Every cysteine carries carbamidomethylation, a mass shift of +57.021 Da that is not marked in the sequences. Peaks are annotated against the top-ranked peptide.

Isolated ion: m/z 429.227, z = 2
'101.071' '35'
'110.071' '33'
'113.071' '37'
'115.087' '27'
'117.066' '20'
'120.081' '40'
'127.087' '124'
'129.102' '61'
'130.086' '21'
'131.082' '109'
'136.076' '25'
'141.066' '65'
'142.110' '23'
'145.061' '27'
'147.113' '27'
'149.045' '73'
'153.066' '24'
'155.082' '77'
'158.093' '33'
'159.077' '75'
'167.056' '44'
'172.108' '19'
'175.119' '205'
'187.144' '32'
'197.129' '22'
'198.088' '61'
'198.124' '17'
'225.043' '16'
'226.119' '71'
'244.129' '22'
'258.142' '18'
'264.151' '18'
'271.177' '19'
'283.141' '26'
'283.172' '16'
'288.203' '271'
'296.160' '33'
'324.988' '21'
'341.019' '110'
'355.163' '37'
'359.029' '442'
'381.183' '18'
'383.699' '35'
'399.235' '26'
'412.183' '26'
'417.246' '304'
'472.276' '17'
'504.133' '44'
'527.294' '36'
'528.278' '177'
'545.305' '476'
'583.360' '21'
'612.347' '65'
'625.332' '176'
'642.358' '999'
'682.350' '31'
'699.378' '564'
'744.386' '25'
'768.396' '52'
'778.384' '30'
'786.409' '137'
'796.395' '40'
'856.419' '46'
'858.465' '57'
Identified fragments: 101.071 (imm. Q), 117.066 (SG-CO internal), 127.087 (GP-CO internal), 131.082 (a2), 141.066 (b2-H2O), 145.061 (SG internal), 155.082 (GP internal), 158.093 (y1-NH3), 159.077 (b2), 175.119 (y1), 198.088 (b3-H2O), 198.124 (PQ-CO internal), 226.119 (PQ internal), 264.151 (y4-H2O²⁺), 271.177 (y2-NH3), 283.141 (GPQ internal), 288.203 (y2), 355.163 (PQE internal), 399.235 (y3-H2O), 412.183 (GPQE internal), 417.246 (y3), 527.294 (y4-H2O), 528.278 (y4-NH3), 545.305 (y4), 625.332 (y5-NH3), 642.358 (y5), 682.350 (y6-NH3), 699.378 (y6), 768.396 (y7-H2O), 786.409 (y7)
ID: ASGPQEIR - near certain
Mods: none; Chemical formula: C35H60N12O13; Bonds covered: 7 of 7; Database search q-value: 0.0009; Protein: ATP-dependent DNA helicase DDX31 (Ddx31, Q6NZQ2); Organism: Mus musculus; Measured neutral mass: 856.439 Da

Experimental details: This one is from Mus musculus. Recorded for this sample: strain: EGFP-SSC cell line; material: spermatogonial stem cell lysate; treatment: H3S10ph peptide bait; time: 48 h differentiation co-culture; extract: biotin-streptavidin peptide pull-down, on-bead digest. The protease used was trypsin. The mass spectrometer used for acquisition was Orbitrap Fusion Lumos. Fragment m/z values are singly charged equivalents where a charge could be assigned, and as recorded otherwise.